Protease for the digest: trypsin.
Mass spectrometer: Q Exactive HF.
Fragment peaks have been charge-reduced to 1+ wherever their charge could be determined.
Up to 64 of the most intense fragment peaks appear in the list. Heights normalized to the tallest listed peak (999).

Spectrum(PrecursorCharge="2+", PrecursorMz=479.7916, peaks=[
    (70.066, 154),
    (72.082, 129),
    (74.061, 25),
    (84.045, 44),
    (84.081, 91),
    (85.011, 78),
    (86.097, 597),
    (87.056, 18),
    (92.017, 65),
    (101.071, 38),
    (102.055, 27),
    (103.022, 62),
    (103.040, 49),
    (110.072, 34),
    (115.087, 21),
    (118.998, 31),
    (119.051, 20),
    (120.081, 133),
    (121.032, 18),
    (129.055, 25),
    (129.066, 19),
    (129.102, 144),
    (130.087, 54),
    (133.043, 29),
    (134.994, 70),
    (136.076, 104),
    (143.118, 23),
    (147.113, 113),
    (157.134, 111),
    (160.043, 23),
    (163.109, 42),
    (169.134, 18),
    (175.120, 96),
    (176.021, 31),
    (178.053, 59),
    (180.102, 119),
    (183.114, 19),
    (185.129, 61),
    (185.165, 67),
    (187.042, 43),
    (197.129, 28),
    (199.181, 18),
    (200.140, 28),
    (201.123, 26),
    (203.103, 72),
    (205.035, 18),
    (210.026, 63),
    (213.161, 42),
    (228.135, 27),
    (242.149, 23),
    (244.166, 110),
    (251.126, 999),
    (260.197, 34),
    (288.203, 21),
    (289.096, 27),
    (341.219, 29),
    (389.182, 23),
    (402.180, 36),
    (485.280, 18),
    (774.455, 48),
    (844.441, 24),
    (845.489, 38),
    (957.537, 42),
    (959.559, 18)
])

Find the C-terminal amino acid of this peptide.
Lysine, symbol K.

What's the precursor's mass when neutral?
Mass (neutral) 957.569 Da, computed as (m/z − 1.00728) × 2.

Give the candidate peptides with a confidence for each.
LAC(cam)QLILK (confidence 98%)

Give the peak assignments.
y1 (147.11), y2 (260.20), y6 (774.46), y7 (845.49), b2 (185.13), y1-H2O (129.10), y1-NH3 (130.09), a2 (157.13), int C(cam)QL (402.18), immonium Q-NH3 (84.05), immonium K-NH3 (84.08), immonium L/I (86.10), immonium Q (101.07), immonium C(cam) (133.04)

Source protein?
Transposon Ty2-LR2 Gag polyprotein (TY2A-LR2, P0C2J6, Saccharomyces cerevisiae), residues 304 to 311 (not unique: other genes encoding it, 21).